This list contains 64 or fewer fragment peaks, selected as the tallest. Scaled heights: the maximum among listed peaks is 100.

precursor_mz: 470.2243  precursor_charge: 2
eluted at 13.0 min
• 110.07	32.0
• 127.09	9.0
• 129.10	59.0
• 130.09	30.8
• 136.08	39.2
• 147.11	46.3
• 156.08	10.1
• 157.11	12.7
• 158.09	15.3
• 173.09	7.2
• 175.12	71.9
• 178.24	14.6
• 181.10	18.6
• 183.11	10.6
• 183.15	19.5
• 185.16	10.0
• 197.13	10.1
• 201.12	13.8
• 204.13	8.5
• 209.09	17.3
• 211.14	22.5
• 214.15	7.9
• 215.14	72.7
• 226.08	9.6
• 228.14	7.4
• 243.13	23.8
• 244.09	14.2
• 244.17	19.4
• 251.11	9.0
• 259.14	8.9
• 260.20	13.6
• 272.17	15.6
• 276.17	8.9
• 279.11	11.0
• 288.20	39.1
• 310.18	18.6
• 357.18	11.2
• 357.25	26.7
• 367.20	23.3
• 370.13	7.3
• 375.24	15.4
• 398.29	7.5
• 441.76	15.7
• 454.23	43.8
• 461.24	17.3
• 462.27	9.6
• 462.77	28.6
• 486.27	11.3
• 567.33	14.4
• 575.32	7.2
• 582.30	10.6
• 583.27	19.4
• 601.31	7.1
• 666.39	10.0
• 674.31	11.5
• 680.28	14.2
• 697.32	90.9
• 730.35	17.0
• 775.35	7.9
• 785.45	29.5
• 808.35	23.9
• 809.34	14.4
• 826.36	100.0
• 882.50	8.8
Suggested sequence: IENESGYK
Probability correct: 99%
Molecular formula: C40H62N10O16 | Intensity explained: 47% | Bond coverage: 7 of 7 | Protein match: SLH domain-containing protein (Moth_0320, Q2RLN5) | Location: 286-293 | Organism: Moorella thermoacetica | Precursor neutral mass: 938.434 Da | Order not fixed by the main ion series: none
Interpreted peaks:
147.11	y1
310.18	y2
367.20	y3
454.23	y4
583.27	y5
697.32	y6
826.36	y7
243.13	b2
357.18	b3
129.10	y1-18
130.09	y1-17
808.35	y7-18
809.34	y7-17
215.14	a2
226.08	internal EN-18
244.09	internal EN
136.08	Imm-Y

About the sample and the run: This sample is of Moorella thermoacetica ATCC 39073 origin. Sample conditions: strain: ATCC 39073. The enzyme used for digestion was trypsin. How were the spectra acquired? On Orbitrap Fusion Lumos, using HCD.